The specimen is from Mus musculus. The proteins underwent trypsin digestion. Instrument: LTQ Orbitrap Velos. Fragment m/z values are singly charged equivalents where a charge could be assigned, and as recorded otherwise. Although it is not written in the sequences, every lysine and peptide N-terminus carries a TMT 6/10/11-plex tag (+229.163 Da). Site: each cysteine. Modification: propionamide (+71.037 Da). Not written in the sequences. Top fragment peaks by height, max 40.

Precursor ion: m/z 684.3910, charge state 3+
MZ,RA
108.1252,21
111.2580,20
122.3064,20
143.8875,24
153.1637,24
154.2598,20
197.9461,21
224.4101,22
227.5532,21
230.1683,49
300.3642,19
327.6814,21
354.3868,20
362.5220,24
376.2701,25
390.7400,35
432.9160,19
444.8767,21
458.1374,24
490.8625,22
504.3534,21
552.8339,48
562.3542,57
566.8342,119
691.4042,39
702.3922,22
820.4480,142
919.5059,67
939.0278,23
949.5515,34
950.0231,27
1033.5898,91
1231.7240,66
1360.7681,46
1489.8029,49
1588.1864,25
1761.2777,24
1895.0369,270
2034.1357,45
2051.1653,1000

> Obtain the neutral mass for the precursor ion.
It comes to 2050.151 Da, via (m/z − 1.00728) × 3.

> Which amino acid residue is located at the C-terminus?
K, lysine.

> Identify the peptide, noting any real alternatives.
KSCGQVVEEWK
Confidence in the match: very high, 99%

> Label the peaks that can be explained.
230.1683: cleaved tag
376.2701: y1
562.3542: y2
566.8342: b6^2
691.4042: y3
820.4480: y4
919.5059: y5
1033.5898: b5
1231.7240: b7
1360.7681: b8
1489.8029: b9
2051.1653: prec

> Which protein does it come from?
Sodium/potassium-transporting ATPase subunit beta-2 (Atp1b2, P14231), residues 8 to 18.

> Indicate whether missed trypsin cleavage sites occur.
missed=1; after K1.